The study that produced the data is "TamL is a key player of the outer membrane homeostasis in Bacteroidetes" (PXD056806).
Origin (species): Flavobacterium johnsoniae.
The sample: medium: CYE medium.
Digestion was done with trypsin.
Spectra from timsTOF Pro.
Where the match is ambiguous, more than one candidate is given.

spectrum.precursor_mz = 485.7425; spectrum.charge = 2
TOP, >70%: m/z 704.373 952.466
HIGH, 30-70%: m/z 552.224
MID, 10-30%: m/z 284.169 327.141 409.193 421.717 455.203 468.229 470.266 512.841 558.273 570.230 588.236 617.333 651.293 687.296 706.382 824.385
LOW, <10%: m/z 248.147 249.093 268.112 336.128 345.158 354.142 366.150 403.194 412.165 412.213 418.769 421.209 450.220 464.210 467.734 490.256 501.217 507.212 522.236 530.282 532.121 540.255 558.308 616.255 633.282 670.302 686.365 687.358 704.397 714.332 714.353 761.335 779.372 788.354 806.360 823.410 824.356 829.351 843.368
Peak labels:
y2 +HK	284.169
y4 +SV	470.266
y5 +F	617.333
y6 +S	704.373
y7++ +H	421.209
b3 +EHS	354.142
b4 +F	501.217
b5 +S	588.236
b6 +V	687.296
b7 +H	824.356
y6-H2O	686.365
y6-NH3	687.358
y7-H2O	823.410
y7-NH3	824.385
y7-H2O++	412.213
b2-H2O	249.093
b3-H2O	336.128
b5-H2O	570.230
b7-H2O	806.360
Call: EHSFSVHK [confident]
Share of listed intensity explained: 37%; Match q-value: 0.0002; Protein match: Phosphatidylcholine 1-acylhydrolase (SAMN05444388_10277, A0A1M5IGF8); Organism: Flavobacterium johnsoniae